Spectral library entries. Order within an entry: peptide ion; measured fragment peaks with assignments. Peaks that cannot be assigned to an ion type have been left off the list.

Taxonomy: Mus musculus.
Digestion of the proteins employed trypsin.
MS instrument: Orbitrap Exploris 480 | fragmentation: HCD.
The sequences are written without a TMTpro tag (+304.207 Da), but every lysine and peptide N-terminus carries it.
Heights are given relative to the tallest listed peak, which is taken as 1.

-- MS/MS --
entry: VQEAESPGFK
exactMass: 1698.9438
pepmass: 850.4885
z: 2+
ProductMz  RA         ion
305.216    0.24       cleaved tag
376.291    0.17       a1
404.285    0.45       b1
451.323    0.35       y1
532.345    0.22       b2
598.393    0.12       y2
633.392    0.07       a3
655.416    0.11       y3
661.389    0.30       b3
732.426    0.23       b4
752.468    1.00       y4
833.476    0.08       a5
839.501    0.39       y5
861.470    0.45       b5
920.508    0.08       a6
948.503    0.41       b6
968.544    0.12       y6
1039.584   0.11       y7
1102.581   0.07       b8
1168.625   0.09       y8
1221.650   0.05       a9
1249.649   0.09       b9
1279.667   0.08       y9-NH3
1296.685   0.11       y9
Probability correct: 0.99

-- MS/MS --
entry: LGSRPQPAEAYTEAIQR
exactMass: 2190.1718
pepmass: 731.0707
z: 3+
ProductMz  RA         ion
136.076    0.27       Imm-Y
158.093    0.16       y1-NH3
175.120    1.00       y1
226.120    0.28       internal PQ
286.153    0.39       y2-NH3
305.216    0.26       cleaved tag
359.732    0.17       b4²⁺
418.301    0.20       b1
475.323    0.15       b2
487.302    0.66       y4
620.856    0.21       b9²⁺
656.374    0.33       b10²⁺
701.431    0.55       b4-NH3
717.393    0.17       y6
725.399    0.19       precursor-NH3³⁺
737.907    0.29       b11²⁺
788.431    0.21       b12²⁺
852.954    0.65       b13²⁺
880.455    0.35       y7
888.471    0.47       b14²⁺
926.544    0.26       b6-NH3
951.495    0.53       y8
1080.535   0.25       y9
1151.574   0.18       y10
1248.630   0.75       y11
1473.742   0.71       y13
Probability correct: 0.99

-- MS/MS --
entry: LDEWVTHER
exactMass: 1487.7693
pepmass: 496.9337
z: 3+
ProductMz  RA         ion
159.093    1.00       Imm-W
175.120    0.40       y1
239.115    0.12       internal TH
267.111    0.11       internal HE
304.163    0.11       y2
305.216    0.31       cleaved tag
418.301    0.29       b1
441.224    0.18       y3
533.329    0.45       b2
542.271    0.65       y4
634.376    0.20       a3
641.339    0.30       y5
662.371    0.69       b3
820.458    0.15       a4
848.453    0.20       b4
Probability correct: 0.99

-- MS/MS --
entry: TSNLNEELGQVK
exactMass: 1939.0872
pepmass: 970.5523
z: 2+
ProductMz  RA         ion
305.216    0.39       cleaved tag
406.265    0.19       b1
451.323    1.00       y1
550.392    0.40       y2
607.341    0.30       b3
678.452    0.17       y3
720.425    0.26       b4
735.473    0.62       y4
834.471    0.25       b5
848.558    0.29       y5
962.047    0.42       precursor-NH3²⁺
963.512    0.31       b6
977.601    0.22       y6
1092.557   0.58       b7
1205.643   0.34       b8
1220.688   0.22       y8
1262.662   0.20       b9
1390.720   0.31       b10
1489.790   0.31       b11
Probability correct: 0.90